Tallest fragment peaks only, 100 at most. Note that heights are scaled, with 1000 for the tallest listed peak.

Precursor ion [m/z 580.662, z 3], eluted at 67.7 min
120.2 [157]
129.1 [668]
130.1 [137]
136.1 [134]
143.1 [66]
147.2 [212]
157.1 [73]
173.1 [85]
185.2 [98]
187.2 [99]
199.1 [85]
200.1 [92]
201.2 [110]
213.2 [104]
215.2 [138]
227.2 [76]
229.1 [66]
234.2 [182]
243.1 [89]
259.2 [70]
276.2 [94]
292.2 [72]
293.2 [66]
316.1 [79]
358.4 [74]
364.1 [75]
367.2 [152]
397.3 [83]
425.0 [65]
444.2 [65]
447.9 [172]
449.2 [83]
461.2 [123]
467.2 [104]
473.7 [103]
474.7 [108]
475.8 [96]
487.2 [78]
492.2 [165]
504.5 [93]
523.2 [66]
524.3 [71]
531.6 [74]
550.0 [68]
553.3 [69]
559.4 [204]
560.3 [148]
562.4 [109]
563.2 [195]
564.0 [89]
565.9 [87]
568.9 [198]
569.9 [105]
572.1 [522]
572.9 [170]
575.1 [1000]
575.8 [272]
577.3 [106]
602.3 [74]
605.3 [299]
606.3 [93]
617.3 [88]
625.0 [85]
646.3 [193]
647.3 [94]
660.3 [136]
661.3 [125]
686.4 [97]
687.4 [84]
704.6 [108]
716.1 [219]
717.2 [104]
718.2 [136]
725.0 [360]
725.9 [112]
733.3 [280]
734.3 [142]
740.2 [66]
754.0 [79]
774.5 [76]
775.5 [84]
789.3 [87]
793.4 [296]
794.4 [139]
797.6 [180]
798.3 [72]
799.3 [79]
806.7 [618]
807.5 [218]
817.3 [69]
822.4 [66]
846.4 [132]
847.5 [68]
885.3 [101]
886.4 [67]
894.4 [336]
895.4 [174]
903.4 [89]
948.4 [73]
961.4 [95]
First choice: KYEAIQLTFK(cam)QVSK
ID confidence: 0.75
Close rivals: none found
Observed mass: 1738.964 Da
Explained peaks: 129.1 is y1-H2O; 136.1 is Y immonium; 234.2 is y2; 292.2 is b2; 316.1 is y3-NH3; 367.2 is b6 2+; 397.3 is y6 2+; 444.2 is y4-NH3; 447.9 is y7 2+; 461.2 is y4; 474.7 is b8 2+; 492.2 is b4; 504.5 is y8 2+; 577.3 is a5; 605.3 is b5; 606.3 is b5 isotope; 625.0 is y10 2+; 646.3 is y5; 647.3 is y5 isotope; 660.3 is y11 2+; 704.6 is b11 2+; 725.0 is y12 2+; 733.3 is b6; 734.3 is b6 isotope; 754.0 is b12 2+; 793.4 is y6; 794.4 is y6 isotope; 797.6 is b13 2+ or y13-H2O 2+; 806.7 is y13 2+; 846.4 is b7; 847.5 is b7 isotope; 894.4 is y7; 895.4 is y7 isotope

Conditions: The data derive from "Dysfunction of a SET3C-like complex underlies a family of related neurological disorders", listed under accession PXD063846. Source species: Mus musculus. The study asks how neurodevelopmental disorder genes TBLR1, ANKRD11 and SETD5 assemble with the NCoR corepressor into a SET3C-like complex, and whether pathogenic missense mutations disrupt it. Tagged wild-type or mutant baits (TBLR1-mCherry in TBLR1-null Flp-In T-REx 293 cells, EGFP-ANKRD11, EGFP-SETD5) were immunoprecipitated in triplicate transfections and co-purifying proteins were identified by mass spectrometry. Sample conditions: material: cells; treatment: bait: wild-type EGFP-ANKRD11. Protease for the digest: trypsin. The technique used to fragment the peptides was HCD. The fragment scans are low resolution (about ±0.5 m/z).